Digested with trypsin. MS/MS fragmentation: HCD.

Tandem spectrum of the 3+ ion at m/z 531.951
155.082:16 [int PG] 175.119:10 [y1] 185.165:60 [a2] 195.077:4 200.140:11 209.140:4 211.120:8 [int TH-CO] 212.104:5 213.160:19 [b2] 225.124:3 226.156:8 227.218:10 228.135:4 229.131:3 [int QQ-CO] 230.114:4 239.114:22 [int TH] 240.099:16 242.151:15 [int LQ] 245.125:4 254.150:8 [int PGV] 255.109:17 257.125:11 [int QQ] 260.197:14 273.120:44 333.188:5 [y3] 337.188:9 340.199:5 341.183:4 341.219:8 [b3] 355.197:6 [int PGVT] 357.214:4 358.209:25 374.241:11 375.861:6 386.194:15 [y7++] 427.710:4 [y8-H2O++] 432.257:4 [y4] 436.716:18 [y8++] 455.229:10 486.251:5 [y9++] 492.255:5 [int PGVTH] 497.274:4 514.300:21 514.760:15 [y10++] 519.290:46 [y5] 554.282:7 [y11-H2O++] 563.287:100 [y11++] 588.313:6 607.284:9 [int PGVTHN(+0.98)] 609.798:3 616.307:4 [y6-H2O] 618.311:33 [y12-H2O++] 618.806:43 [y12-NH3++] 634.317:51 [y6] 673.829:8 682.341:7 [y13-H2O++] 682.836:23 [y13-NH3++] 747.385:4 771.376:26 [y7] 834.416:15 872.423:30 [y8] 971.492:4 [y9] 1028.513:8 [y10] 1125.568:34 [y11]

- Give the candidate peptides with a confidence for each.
  - VLQQPGVTHN(+0.98)SVGTR	0.99

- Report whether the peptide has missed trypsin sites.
  No site was missed.